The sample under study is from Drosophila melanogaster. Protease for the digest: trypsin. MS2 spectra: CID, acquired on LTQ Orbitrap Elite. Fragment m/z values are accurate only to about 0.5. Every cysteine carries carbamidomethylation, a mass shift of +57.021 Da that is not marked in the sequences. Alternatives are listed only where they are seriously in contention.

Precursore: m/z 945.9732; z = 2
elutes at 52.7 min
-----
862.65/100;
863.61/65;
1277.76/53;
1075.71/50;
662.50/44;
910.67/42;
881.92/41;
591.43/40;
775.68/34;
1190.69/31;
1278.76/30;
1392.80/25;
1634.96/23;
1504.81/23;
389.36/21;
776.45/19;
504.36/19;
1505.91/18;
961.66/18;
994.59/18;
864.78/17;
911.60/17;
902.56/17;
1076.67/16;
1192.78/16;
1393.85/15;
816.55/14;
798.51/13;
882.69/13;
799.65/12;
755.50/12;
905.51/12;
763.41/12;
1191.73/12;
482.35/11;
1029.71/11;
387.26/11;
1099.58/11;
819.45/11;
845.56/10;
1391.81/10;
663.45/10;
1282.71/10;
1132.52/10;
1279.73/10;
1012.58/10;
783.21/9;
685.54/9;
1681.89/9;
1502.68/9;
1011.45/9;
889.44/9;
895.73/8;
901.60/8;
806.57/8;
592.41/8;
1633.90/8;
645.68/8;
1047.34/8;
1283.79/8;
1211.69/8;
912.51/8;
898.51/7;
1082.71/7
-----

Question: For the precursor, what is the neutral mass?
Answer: 1889.932 Da, which is the difference m/z − 1.00728 multiplied by 2.

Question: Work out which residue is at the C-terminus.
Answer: Arginine, R.

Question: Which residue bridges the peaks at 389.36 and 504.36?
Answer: The peaks are 115.00 apart, matching aspartate (D) with residue mass 115.03.

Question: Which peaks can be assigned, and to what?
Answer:
- b3, 387.26
- y3, 389.36
- b4-H2O, 482.35
- y4, 504.36
- y5, 591.43
- y5 isotope, 592.41
- y6, 662.50
- y6 isotope, 663.45
- y7, 775.68
- b7-H2O, 798.51
- b7, 816.55
- y8-NH3, 845.56
- y8, 862.65
- y8 isotope, 863.61
- y16^2+, 881.92
- a8, 902.56
- y9, 961.66
- b9-NH3, 1012.58
- b9, 1029.71
- y10, 1075.71
- y10 isotope, 1076.67
- b10-NH3, 1099.58
- y11, 1190.69
- y11 isotope, 1191.73
- b11-H2O, 1211.69
- y12, 1277.76
- y12 isotope, 1278.76
- b12-H2O, 1282.71
- y13, 1391.81
- b14, 1502.68
- y14, 1504.81
- y14 isotope, 1505.91
- y15, 1633.90

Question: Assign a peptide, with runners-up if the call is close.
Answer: {"EKELNSDNVSLASDLTR": "very high, 99%"}